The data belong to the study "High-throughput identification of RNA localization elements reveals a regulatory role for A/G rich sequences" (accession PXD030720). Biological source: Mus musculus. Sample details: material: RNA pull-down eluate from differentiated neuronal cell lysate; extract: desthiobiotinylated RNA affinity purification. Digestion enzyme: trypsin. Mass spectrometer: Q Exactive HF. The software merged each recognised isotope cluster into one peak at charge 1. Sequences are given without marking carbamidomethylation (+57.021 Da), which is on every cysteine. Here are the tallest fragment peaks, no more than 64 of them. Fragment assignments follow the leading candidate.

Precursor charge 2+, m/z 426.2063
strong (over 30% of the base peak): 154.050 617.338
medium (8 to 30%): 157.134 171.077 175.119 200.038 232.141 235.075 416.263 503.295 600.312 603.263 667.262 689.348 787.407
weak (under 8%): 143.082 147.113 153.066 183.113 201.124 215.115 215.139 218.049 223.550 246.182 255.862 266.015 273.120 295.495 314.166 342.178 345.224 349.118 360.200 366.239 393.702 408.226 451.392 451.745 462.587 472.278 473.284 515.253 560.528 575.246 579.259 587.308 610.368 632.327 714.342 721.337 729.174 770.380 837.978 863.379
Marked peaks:
mz,ion
175.119,y1
232.141,y2
345.224,y3
416.263,y4
503.295,y5
617.338,y6
235.075,b2
349.118,b3
215.115,y2-NH3
600.312,y6-NH3
171.077,b2-CH4SO
273.120,int NSA
Putative IDs:
1. SM(ox)NSALGR: confident, 99%
Mods: oxidation on M2
Formula: C32H58N12O13S
Error: +1.6 ppm
Share of listed intensity explained: 53%
Bond coverage: 6 of 7
Neutral mass: 850.398 Da